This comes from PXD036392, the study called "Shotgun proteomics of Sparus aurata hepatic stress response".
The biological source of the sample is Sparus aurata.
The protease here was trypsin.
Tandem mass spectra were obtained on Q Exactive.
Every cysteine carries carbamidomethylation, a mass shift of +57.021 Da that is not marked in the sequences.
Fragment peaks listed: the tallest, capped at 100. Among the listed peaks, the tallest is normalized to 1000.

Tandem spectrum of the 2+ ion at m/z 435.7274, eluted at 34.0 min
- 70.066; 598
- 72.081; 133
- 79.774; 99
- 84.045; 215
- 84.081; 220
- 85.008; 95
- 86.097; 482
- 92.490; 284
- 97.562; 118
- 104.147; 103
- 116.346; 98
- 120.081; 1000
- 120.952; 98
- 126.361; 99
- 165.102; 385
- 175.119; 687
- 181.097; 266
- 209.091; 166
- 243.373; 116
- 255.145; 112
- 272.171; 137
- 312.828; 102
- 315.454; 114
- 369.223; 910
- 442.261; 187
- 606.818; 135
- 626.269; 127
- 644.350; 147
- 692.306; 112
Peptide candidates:
1. EPFQPPR 95%
Elemental formula: C40H59N11O11
Precursor mass error: +0.8 ppm
Backbone bonds with an ion: 4 of 6
Marked peaks: {"F immonium": 120.081, "y_3": 369.223, "y_1": 175.119, "P immonium": 70.066, "E-H2O immonium": 84.045, "b_2-H2O": 209.091, "y_5": 644.350, "y_2": 272.171, "y_2-NH3": 255.145}